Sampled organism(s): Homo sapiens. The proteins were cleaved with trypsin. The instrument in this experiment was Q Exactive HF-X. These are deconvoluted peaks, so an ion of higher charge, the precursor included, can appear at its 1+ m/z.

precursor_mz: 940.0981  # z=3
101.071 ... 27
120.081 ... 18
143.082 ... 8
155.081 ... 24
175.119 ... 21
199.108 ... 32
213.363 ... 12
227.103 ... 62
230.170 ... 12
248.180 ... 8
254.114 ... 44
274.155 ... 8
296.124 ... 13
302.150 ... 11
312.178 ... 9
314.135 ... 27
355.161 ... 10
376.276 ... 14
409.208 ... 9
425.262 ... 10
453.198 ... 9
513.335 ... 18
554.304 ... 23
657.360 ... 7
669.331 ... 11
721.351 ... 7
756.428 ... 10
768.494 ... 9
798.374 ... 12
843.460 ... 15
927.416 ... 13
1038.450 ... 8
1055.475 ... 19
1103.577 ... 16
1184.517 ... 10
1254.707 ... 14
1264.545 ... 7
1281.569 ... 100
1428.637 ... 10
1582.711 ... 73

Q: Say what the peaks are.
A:
y1 +R	175.119
y2 +H	312.178
y3 +L	425.262
y4 +E	554.304
y5 +D	669.331
y6 +E	798.374
y7 +E	927.416
y8 +Q	1055.475
y9 +E	1184.517
y10 +P	1281.569
y11 +F	1428.637
y13 +PG	1582.711
y8-17	1038.450
y10-17	1264.545
b2-18	254.114
GP internal	155.081
TP internal	199.108
PE internal	227.103
PES-18 internal	296.124
PGF internal	302.150
PES internal	314.135
QPE internal	355.161
PEPE internal	453.198
imm. Q	101.071
imm. F	120.081

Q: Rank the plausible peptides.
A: (ac)-TQPEPESLGPGTPGFPEQEEDELHR
Estimated probability: 99%